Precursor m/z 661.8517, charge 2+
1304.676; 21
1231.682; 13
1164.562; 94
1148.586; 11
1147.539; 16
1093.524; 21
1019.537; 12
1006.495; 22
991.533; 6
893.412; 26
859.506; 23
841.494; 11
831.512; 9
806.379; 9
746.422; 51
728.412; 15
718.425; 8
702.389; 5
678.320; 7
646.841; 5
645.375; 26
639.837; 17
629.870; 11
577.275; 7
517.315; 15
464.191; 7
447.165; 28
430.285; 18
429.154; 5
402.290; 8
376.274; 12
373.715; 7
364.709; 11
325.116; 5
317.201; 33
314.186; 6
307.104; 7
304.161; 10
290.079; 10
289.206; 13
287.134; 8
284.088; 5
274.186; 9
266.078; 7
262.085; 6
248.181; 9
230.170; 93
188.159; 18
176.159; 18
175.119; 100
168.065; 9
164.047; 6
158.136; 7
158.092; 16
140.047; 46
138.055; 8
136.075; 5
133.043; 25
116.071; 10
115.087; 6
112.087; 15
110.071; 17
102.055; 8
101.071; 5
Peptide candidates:
1. [TMT6plex]-SLSQTIC[Carbamidomethyl]ER	almost certain, 99%
Precursor mass error: +1.9 ppm; Matched intensity: 60%; Backbone bonds with an ion: 8 of 8; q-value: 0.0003; Protein match: Uncharacterized protein (NEMVEDRAFT_v1g95367, A7RW25); Position in protein: 65-73; Organism: Nematostella vectensis; Observed mass: 1321.689 Da; Order not shown by the fragments: none
Marked peaks:
1304.676; 21 unknown
1231.682; 13 unknown
1164.562; 94 unknown
1148.586; 11 b8
1147.539; 16 unknown
1093.524; 21 unknown
1019.537; 12 b7
1006.495; 22 y8
991.533; 6 unknown
893.412; 26 y7
859.506; 23 b6
841.494; 11 b6-H2O
831.512; 9 a6
806.379; 9 y6
746.422; 51 b5
728.412; 15 b5-H2O
718.425; 8 a5
702.389; 5 unknown
678.320; 7 y5
646.841; 5 unknown
645.375; 26 b4
639.837; 17 unknown
629.870; 11 unknown
577.275; 7 y4
517.315; 15 b3
464.191; 7 y3
447.165; 28 y3-NH3
430.285; 18 b2
429.154; 5 unknown
402.290; 8 a2
376.274; 12 unknown
373.715; 7 unknown
364.709; 11 unknown
325.116; 5 unknown
317.201; 33 b1
314.186; 6 unknown
307.104; 7 unknown
304.161; 10 y2
290.079; 10 int. C[Carbamidomethyl]E
289.206; 13 a1
287.134; 8 y2-NH3
284.088; 5 unknown
274.186; 9 unknown
266.078; 7 unknown
262.085; 6 int. C[Carbamidomethyl]E-CO
248.181; 9 unknown
230.170; 93 whole tag
188.159; 18 unknown
176.159; 18 unknown
175.119; 100 y1
168.065; 9 unknown
164.047; 6 unknown
158.136; 7 unknown
158.092; 16 y1-NH3
140.047; 46 unknown
138.055; 8 unknown
136.075; 5 unknown
133.043; 25 immonium C(cam)
116.071; 10 unknown
115.087; 6 unknown
112.087; 15 immonium R-NH3
110.071; 17 unknown
102.055; 8 immonium E
101.071; 5 immonium Q

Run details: Source species: Nematostella vectensis. Recorded for this sample: material: decellularized mesoglea (extracellular matrix). The proteins were cleaved with trypsin. The instrument in this experiment was Q Exactive.